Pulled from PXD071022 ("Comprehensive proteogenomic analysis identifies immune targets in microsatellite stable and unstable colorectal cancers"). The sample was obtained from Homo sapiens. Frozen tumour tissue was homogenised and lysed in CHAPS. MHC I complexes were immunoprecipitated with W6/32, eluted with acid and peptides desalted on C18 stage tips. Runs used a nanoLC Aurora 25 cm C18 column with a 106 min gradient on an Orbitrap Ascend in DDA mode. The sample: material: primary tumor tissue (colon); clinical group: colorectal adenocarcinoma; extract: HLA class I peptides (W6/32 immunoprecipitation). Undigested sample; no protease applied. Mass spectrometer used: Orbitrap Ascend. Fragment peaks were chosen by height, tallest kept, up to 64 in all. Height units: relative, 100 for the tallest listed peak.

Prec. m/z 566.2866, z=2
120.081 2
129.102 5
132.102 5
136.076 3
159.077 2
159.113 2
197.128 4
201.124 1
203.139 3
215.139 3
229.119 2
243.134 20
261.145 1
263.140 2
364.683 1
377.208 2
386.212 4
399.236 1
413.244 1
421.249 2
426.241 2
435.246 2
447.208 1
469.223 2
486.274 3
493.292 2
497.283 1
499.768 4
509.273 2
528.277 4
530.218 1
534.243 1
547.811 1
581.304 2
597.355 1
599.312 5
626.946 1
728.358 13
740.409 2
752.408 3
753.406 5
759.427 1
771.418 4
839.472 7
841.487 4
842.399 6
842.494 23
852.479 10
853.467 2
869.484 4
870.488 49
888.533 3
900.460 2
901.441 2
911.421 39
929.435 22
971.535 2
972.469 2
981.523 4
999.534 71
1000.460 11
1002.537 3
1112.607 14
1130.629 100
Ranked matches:
* RELEAENSAL, very strong, 99%
Mods: none; Elemental formula: C46H78N14O19; Theoretical neutral mass: 1130.5568 Da; Precursor mass error: +1.7 ppm; Share of listed intensity explained: 20%; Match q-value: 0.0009; Organism: Homo sapiens; Stretches of unproven order: R1-L3
Assignments: {"132.102": "y1", "203.139": "y2", "364.683": "b6^2", "399.236": "b3", "528.277": "b4", "581.304": "b5-H2O", "599.312": "b5", "728.358": "b6", "842.399": "b7", "901.441": "a8", "911.421": "b8-H2O", "929.435": "b8"}